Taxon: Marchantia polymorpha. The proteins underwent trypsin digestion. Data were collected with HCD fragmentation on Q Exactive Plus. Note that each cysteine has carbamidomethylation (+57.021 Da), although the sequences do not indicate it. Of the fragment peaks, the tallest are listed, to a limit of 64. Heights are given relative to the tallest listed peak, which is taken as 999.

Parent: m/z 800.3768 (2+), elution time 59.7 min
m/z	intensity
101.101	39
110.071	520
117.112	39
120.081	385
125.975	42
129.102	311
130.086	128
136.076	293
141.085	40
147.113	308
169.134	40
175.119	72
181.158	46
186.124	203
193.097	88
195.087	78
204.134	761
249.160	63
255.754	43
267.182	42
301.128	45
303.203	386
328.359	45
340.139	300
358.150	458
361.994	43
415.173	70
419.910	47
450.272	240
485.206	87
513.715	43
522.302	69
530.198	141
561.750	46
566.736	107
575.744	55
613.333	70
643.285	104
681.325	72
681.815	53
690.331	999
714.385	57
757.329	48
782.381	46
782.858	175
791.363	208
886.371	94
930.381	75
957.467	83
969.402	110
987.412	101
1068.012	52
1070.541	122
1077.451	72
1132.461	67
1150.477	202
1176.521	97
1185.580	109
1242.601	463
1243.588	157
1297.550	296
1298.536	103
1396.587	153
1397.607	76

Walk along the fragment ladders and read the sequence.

The precursor ion at m/z 800.3768 carries charge 2+, so its neutral mass is 1598.739 Da.

y ladder as read from the C-terminus, with water plus a proton (19.018) as the base:
y1 147.113: +128.095 = K
y2 204.134: +57.021 = G
y3 303.203: +99.069 = V
y4 450.272: +147.069 = F
y5 613.333: +163.061 = Y
y6 714.385: +101.052 = T
y8 957.467: +243.082 = a gap that may be D + Q, or E + N, or G + W (this step gives no order)
y10 1185.580: +228.113 = a gap that may be D + L/I, or E + V, or M + P (this step gives no order)
y11 1242.601: +57.021 = G
MH+ minus the last y ion: 357.15 = residues left unassigned

b ions, from the N-terminus, starting at a proton (1.007):
b? 358.150: +357.143 = residues left unassigned
b? 415.173: +57.023 = G
b? 530.198: +115.025 = D
b? 643.285: +113.087 = L/I
b? 757.329: +114.044 = N
b? 886.371: +129.042 = E
b? 987.412: +101.041 = T
b? 1150.477: +163.065 = Y
b? 1297.550: +147.073 = F
What remains between the final b ion and the whole peptide (MH+, less water)? 284.19 = a gap that may be K + R (this step gives no order)

From these steps alone: <357.143>GDLNETYFVGK. Mass does not tell L from I, so L stands for either.

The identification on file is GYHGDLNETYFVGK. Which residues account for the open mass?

GYH accounts for the 357.143 gap (calc. 357.144).
Total: 1598.737 Da calculated, 1598.739 Da from the precursor.

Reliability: high
Fragment ions: 110.071 [Imm-H], 120.081 [Imm-F], 129.102 [y1-H2O], 130.086 [y1-NH3], 136.076 [Imm-Y], 147.113 [y1], 186.124 [y2-H2O], 193.097 [a2], 195.087 [internal HG], 204.134 [y2], 301.128 [internal YH], 303.203 [y3], 340.139 [b3-H2O], 358.150 [b3], 415.173 [b4], 450.272 [y4], 485.206 [b9-H2O²⁺], 530.198 [b5], 566.736 [b10-H2O²⁺], 575.744 [b10²⁺], 613.333 [y5], 643.285 [b6], 681.325 [y12-H2O²⁺], 681.815 [y12-NH3²⁺], 690.331 [y12²⁺], 714.385 [y6], 757.329 [b7], 791.363 [precursor-H2O²⁺], 886.371 [b8], 957.467 [y8], 969.402 [b9-H2O], 987.412 [b9], 1132.461 [b10-H2O], 1150.477 [b10], 1185.580 [y10], 1242.601 [y11], 1297.550 [b11]